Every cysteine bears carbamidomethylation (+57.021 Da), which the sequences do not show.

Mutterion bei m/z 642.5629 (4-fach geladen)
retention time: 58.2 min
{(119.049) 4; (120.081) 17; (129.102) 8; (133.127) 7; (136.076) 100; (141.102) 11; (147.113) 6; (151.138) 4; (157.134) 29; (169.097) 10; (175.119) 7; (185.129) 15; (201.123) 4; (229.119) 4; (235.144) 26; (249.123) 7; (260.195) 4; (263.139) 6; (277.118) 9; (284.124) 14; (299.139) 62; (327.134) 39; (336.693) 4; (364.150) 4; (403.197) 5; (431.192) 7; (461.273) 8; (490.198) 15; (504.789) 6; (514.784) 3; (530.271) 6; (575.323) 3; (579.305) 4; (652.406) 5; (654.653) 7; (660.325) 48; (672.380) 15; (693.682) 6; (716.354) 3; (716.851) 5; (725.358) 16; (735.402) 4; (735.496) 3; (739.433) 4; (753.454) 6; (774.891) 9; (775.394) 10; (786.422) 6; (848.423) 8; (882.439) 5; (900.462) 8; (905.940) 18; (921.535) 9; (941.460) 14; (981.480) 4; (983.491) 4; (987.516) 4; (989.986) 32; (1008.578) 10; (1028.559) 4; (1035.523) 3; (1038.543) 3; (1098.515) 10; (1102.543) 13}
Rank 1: YYYVPADFVEYEKNNPGSQKR (prob. 0.99)
Modifications: none
Explained intensity: 71%
Backbone bonds with an ion: 15 of 20
Protein match: Phosphorylase b kinase regulatory subunit beta (PHKB, Q93100)
Measured neutral mass: 2566.222 Da
Order not fixed by the main ion series: E10-Y11, G17-K20
Peak identities:
{(119.049) 4 none; (120.081) 17 imm(F); (129.102) 8 none; (133.127) 7 none; (136.076) 100 imm(Y); (141.102) 11 int(PA-CO); (147.113) 6 none; (151.138) 4 none; (157.134) 29 none; (169.097) 10 int(PA); (175.119) 7 y1; (185.129) 15 none; (201.123) 4 int(VE-CO); (229.119) 4 int(VE); (235.144) 26 int(YV-CO); (249.123) 7 none; (260.195) 4 none; (263.139) 6 int(YV); (277.118) 9 none; (284.124) 14 int(PAD); (299.139) 62 a2; (327.134) 39 b2; (336.693) 4 y6^2+; (364.150) 4 none; (403.197) 5 none; (431.192) 7 int(PADF); (461.273) 8 none; (490.198) 15 b3; (504.789) 6 none; (514.784) 3 y9^2+; (530.271) 6 none; (575.323) 3 y5; (579.305) 4 y10^2+; (652.406) 5 none; (654.653) 7 none; (660.325) 48 y17^3+; (672.380) 15 y6; (693.682) 6 none; (716.354) 3 y12-H2O^2+; (716.851) 5 y12-NH3^2+; (725.358) 16 y12^2+; (735.402) 4 none; (735.496) 3 none; (739.433) 4 none; (753.454) 6 none; (774.891) 9 y13^2+; (775.394) 10 y13^2+ 13C; (786.422) 6 y7; (848.423) 8 y14^2+; (882.439) 5 none; (900.462) 8 y8; (905.940) 18 y15^2+; (921.535) 9 none; (941.460) 14 y16^2+; (981.480) 4 y17-NH3^2+; (983.491) 4 none; (987.516) 4 none; (989.986) 32 y17^2+; (1008.578) 10 none; (1028.559) 4 y9; (1035.523) 3 none; (1038.543) 3 none; (1098.515) 10 none; (1102.543) 13 none}

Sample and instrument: Source species: Homo sapiens. Protease used: trypsin. How were the ions fragmented? By HCD.